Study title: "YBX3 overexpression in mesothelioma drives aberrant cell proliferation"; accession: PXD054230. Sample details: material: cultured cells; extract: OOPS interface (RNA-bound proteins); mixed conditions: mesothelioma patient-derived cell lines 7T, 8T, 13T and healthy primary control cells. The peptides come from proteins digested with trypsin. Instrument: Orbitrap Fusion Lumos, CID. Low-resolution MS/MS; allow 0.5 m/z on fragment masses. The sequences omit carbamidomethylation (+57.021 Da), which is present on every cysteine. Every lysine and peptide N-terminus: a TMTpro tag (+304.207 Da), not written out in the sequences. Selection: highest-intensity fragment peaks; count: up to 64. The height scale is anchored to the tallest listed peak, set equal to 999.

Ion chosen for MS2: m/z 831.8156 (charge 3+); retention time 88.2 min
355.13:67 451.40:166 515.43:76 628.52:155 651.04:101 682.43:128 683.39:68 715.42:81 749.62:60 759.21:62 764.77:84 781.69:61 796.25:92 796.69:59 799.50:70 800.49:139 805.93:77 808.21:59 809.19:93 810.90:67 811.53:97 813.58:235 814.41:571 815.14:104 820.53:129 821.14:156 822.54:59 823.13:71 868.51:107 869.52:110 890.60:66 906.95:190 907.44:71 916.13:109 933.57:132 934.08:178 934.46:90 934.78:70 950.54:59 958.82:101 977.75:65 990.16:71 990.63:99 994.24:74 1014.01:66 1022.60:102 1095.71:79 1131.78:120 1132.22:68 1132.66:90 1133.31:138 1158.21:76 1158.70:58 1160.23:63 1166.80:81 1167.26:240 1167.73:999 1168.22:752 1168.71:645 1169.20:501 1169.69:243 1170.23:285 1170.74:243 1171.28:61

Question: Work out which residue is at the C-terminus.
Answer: K, that is, lysine.

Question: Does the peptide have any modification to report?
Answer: No modifications to list.

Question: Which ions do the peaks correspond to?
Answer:
814.41  b5
813.58  b9++
906.95  b11++
451.40  y1
628.52  b3
933.57  y12++
682.43  y4
868.51  y6
651.04  y7++
811.53  y5
715.42  b4 or y8++
515.43  b2
990.16  y13++
683.39  y4 isotope
977.75  b6
759.21  y9++

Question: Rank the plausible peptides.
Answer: {"PLISVYSEKGESSGK": "high"}

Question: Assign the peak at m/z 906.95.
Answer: The signal at m/z 906.95 is annotated b11++: the first 11 residues (PLISVYSEKGE), charge 2+.

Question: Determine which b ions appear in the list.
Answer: b2, b3, b5, b6, b9 and b11.